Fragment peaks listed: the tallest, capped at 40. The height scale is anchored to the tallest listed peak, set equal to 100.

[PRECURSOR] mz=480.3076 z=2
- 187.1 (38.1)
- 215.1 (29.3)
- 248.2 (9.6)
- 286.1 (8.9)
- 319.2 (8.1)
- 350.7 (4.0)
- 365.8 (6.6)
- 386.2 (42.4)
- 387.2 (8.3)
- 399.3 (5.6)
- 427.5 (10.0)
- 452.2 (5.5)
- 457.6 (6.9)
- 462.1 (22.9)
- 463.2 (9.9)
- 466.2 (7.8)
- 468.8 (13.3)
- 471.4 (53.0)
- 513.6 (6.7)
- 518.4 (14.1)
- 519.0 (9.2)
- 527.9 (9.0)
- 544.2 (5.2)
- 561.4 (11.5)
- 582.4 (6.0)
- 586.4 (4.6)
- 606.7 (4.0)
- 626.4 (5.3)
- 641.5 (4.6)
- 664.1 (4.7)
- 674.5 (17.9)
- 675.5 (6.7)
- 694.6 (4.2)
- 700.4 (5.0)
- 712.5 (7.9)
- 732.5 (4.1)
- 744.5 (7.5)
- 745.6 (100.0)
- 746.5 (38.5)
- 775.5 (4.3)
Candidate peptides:
1. TLALELAPK(+4) (near certain, 99%)
Monoisotopic mass: 958.6001 Da; Share of listed intensity explained: 60%; Cleavages seen: 5 of 8; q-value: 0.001; Neutral mass: 958.601 Da; Residues whose order the peaks leave open: T1-L2, E5-L6, P8-K9
Fragment annotation: 187.1 -> a2+, 215.1 -> b2+, 248.2 -> y2+, 286.1 -> b3+, 319.2 -> y3+, 399.3 -> b4+, 471.4 -> precursor-H2O++, 561.4 -> y5+, 641.5 -> b6+, 674.5 -> y6+, 675.5 -> y6+ 13C, 694.6 -> b7-H2O+, 712.5 -> b7+, 745.6 -> y7+, 746.5 -> y7+ 13C

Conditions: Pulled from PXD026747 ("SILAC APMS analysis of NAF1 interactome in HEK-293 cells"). Derived from Homo sapiens. Sample details: strain: Flp-In T-REx 293; material: cells; time: 3 h induction. The sample was digested using trypsin. Measurements were performed with LTQ Orbitrap Elite as the instrument. Fragment m/z values are accurate only to about 0.5.